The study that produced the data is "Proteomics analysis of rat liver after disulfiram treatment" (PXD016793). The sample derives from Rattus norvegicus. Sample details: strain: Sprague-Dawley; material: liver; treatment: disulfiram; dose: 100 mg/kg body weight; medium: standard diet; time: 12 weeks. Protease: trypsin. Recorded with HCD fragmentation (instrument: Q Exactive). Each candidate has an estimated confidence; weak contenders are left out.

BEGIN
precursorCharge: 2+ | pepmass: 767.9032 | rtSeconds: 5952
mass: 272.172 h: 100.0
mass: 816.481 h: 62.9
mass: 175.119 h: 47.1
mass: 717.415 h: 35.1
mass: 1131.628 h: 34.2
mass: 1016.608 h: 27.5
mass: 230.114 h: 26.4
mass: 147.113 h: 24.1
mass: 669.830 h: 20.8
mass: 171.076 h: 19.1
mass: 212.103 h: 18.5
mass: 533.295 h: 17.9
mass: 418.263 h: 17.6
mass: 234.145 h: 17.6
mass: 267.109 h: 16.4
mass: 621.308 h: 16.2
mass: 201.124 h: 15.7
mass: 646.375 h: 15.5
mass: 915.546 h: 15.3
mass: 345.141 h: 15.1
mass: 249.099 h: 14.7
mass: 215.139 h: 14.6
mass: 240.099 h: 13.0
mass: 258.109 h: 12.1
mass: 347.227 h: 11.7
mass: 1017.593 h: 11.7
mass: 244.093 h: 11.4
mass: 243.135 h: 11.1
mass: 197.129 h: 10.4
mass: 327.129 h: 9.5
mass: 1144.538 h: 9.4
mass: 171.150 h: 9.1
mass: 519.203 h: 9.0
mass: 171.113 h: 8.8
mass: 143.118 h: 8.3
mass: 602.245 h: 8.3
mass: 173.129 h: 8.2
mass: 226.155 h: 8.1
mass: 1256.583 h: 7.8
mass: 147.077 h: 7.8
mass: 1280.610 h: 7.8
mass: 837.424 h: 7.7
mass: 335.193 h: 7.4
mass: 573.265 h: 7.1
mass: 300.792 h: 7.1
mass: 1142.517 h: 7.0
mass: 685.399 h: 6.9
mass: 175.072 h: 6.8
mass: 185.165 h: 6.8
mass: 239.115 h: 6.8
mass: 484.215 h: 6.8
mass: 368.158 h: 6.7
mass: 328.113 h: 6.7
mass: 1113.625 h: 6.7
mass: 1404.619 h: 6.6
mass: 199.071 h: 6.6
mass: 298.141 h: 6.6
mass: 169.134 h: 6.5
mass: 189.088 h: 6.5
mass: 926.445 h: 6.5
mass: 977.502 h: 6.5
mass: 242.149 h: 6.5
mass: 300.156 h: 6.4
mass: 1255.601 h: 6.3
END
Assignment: SSTQDTVVALDALSK (0.99)
Modifications: none
Chemical formula: C64H111N17O26
Precursor mass error: +2.1 ppm
Explained intensity: 39%
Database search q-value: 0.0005
Neutral mass: 1533.792 Da
Cleavage: one end was not made by the enzyme
Order not shown by the fragments: T3-Q4
Fragment matches:
- 147.08: a_2
- 147.11: y_1
- 175.07: b_2
- 234.15: y_2
- 258.11: b_3-H2O
- 300.16: ALD internal
- 327.13: TQD-H2O internal
- 345.14: TQD internal
- 347.23: y_3
- 418.26: y_4
- 519.20: b_5
- 533.30: y_5
- 602.25: b_6-H2O
- 646.38: y_6
- 717.42: y_7
- 816.48: y_8
- 915.55: y_9
- 1016.61: y_10
- 1113.63: y_11-H2O
- 1131.63: y_11